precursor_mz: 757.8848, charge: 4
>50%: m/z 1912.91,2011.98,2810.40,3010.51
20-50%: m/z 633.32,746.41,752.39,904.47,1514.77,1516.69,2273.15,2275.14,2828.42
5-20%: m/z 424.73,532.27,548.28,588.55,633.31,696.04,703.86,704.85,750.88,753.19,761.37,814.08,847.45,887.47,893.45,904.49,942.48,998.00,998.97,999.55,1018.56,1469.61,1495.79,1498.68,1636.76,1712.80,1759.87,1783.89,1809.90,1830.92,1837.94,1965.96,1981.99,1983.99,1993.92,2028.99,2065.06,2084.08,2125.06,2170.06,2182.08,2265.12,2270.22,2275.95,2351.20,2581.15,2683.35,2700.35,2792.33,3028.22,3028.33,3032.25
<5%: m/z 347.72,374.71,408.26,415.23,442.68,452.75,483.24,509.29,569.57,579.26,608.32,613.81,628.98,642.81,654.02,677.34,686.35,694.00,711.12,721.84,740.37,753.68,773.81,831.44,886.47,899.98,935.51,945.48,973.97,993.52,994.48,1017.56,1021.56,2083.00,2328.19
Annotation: 532.27 [y5+]; 633.32 [y6+ +T]; 746.41 [y7+ +L]; 847.45 [y8+ +T]; 904.47 [y9+ +G]; 452.75 [y9++]; 1017.56 [y10+ +L]; 509.29 [y10++]; 1965.96 [y18+]; 2700.35 [y25+]; 2828.42 [y26+ +Q]; 1783.89 [b16+]; 1912.91 [b17+ +E]; 2011.98 [b18+ +V]; 2125.06 [b19+ +L]; 2182.08 [b20+ +G]; 415.23 [y8-H2O++]; 886.47 [y9-H2O+]; 999.55 [y10-H2O+]; 2683.35 [y25-NH3+]; 2810.40 [y26-H2O+]; 1993.92 [b18-H2O+]; 2265.12 [b21-H2O+]; 1983.99 [a18+]; 1514.77 [parent++]; 887.47 [y9-H2O+ 13C]; 1018.56 [y10+ 13C]
Top hit: SIQELNHGLAESDKNFEVLGTLTNSSPK
Match probability: 0.90
Mods: none
Molecular formula: C130H210N36O47
Mass error: -1.6 ppm
Matched intensity: 46%
Bond coverage: 11 of 27
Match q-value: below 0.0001
Species: Bos taurus

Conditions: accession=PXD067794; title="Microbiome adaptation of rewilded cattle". Derived from Bos taurus. Sample details: material: feces; setting: rewilded free-ranging herd, forest and coastal foraging; extract: microbial cell protein, in-gel tryptic digest. Proteolysis: trypsin. The experiment used timsTOF Pro as its mass spectrometer.